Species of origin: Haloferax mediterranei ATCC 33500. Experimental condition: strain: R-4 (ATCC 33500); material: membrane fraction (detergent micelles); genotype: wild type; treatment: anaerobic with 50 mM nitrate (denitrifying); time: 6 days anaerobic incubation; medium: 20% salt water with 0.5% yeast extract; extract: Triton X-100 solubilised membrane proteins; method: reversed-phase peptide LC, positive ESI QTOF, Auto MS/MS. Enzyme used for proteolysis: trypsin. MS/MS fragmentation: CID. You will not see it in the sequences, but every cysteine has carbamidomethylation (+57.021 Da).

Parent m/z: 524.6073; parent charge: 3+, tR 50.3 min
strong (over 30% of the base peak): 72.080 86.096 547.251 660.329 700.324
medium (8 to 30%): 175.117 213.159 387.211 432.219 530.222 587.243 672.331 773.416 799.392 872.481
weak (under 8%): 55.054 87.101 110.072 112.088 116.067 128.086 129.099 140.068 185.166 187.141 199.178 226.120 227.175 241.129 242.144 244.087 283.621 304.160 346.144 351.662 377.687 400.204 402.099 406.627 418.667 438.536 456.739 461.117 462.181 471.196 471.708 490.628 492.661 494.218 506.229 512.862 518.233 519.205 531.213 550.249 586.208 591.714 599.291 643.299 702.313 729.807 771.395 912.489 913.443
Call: REEDGIVLIDQER [almost certain, 99%]
Modifications: none
Chemical formula: C65H110N20O25
Calculated mass: 1570.7951 Da
Precursor error: +3.2 ppm
Cleavages seen: 9 of 12
Neutral mass: 1570.800 Da
Labelled peaks:
175.117,y1 +R
304.160,y2 +E
432.219,y3 +Q
547.251,y4 +D
660.329,y5 +I
773.416,y6 +L
387.211,y6++
872.481,y7 +V
530.222,b4
587.243,b5 +G
700.324,b6 +I
799.392,b7 +V
400.204,b7++
912.489,b8 +L
456.739,b8++
643.299,y5-NH3
672.331,a6
771.395,a7
185.166,internal-IV-CO
213.159,internal-IV
227.175,internal-LI
72.080,Imm-V
86.096,Imm-L/I
112.088,Imm-R-NH3